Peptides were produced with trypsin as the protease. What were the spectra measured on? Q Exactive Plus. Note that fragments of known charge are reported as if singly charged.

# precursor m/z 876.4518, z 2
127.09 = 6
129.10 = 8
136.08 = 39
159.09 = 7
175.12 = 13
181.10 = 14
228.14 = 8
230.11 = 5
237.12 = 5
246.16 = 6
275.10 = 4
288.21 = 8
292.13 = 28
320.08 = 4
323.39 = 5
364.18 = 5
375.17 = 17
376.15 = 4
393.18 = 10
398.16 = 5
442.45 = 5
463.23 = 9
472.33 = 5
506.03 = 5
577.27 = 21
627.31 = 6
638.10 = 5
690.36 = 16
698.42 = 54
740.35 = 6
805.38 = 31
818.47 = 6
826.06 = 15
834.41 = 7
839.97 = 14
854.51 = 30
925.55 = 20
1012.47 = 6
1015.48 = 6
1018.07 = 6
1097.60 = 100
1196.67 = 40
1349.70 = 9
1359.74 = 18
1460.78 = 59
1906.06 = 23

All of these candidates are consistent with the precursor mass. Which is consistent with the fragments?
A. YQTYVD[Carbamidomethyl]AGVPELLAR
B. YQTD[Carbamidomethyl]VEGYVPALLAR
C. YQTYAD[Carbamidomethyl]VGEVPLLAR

Candidate A, YQTYVD[Carbamidomethyl]AGVPELLAR.

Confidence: highly likely, 90%
Peaks accounted for: 175.12 = y1, 246.16 = y2, 472.33 = y4, 698.42 = y6, 854.51 = y8, 925.55 = y9, 1097.60 = y10, 1196.67 = y11, 1359.74 = y12, 1460.78 = y13, 292.13 = b2, 393.18 = b3, 275.10 = b2-NH3, 375.17 = b3-H2O, 376.15 = b3-NH3, 228.14 = int(AGV), 230.11 = int(QT), 364.18 = int(TYV), 136.08 = immonium Y